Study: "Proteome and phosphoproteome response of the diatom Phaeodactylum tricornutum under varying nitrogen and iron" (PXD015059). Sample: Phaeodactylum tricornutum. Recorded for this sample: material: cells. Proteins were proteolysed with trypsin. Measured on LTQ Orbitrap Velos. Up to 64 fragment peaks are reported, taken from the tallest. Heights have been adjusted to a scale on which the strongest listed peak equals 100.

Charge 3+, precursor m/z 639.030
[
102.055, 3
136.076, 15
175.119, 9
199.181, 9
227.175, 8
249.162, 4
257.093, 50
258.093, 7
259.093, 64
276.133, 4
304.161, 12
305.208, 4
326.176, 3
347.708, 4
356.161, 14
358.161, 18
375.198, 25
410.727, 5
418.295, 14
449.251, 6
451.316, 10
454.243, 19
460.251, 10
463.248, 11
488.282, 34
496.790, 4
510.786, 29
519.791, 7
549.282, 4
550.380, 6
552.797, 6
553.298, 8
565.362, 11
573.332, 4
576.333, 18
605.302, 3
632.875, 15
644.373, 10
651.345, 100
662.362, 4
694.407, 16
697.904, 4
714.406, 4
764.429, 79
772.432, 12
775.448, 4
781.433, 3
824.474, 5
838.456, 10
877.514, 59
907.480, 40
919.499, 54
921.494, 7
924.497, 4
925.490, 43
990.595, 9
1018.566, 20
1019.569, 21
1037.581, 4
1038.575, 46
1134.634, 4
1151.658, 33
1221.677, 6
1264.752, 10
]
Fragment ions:
| m/z | ion |
|---|---|
| 175.119 | y1 +R |
| 304.161 | y2 +E |
| 375.198 | y3 +A |
| 488.282 | y4 +L |
| 651.345 | y5 +Y |
| 326.176 | y5²⁺ |
| 764.429 | y6 +L |
| 877.514 | y7 +L |
| 990.595 | y8 +I |
| 1221.677 | y11 +SGS |
| 418.295 | b1 +[iTRAQ8plex]-I |
| 565.362 | b2 +F |
| 694.407 | b3 +E |
| 781.433 | b4 +S |
| 838.456 | b5 +G |
| 925.490 | b6 +S |
| 1038.575 | b7 +I |
| 1151.658 | b8 +L |
| 1264.752 | b9 +L |
| 907.480 | b6-H2O |
| 199.181 | int(IL-CO) |
| 227.175 | int(IL) |
| 102.055 | Imm-E |
| 136.076 | Imm-Y |
What it could be:
  [iTRAQ8plex]-IFESGSILLYLAER, probability 0.99
Chemical formula: C82[13C]7H143N20[15N]O25
Calculated monoisotopic mass: 1914.0769 Da
Intensity explained: 55%
Backbone bonds with an ion: 13 of 13
Stretches of unproven order: none